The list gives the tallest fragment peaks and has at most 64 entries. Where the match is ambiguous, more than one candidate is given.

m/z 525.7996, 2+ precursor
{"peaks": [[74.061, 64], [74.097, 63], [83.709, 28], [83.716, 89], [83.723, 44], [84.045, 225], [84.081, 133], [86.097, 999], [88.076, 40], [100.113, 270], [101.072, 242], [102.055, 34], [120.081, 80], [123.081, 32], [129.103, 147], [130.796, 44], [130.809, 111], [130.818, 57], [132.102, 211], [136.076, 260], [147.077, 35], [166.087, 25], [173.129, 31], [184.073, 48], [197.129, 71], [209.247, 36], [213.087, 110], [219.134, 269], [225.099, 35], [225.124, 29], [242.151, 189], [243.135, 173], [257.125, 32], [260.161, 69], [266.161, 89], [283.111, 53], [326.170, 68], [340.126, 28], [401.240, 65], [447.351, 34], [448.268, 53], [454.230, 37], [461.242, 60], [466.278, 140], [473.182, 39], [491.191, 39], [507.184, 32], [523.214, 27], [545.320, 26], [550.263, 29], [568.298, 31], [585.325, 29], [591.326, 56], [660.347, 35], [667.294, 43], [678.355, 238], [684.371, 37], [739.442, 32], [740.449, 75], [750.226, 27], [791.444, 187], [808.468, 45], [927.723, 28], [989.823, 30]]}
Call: KHSLPDIQL
ID confidence: confident, 99%
PTMs: none
Molecular formula: C47H79N13O14
Calculated mass: 1049.5869 Da
Error: -2.2 ppm
Intensity explained: 53%
From protein: Multimerin-1 (MMRN1, Q13201)
Location: 950-958
Explained peaks: 84.045 [Q-17 immonium] | 84.081 [K-17 immonium] | 86.097 [L/I immonium] | 101.072 [Q immonium] | 132.102 [y1] | 242.151 [y2-18] | 243.135 [y2-17] | 260.161 [y2] | 266.161 [b2] | 326.170 [LPD internal] | 448.268 [b4-18] | 454.230 [PDIQ internal] | 466.278 [b4] | 545.320 [b5-18] | 568.298 [y5-17] | 585.325 [y5] | 660.347 [b6-18] | 678.355 [b6] | 791.444 [b7]

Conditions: Organism: Homo sapiens. Sample details: material: leukemic blasts; clinical group: acute myeloid leukemia; extract: MHC class I peptides. The peptides were measured without protease digestion. These spectra were measured on Q Exactive HF.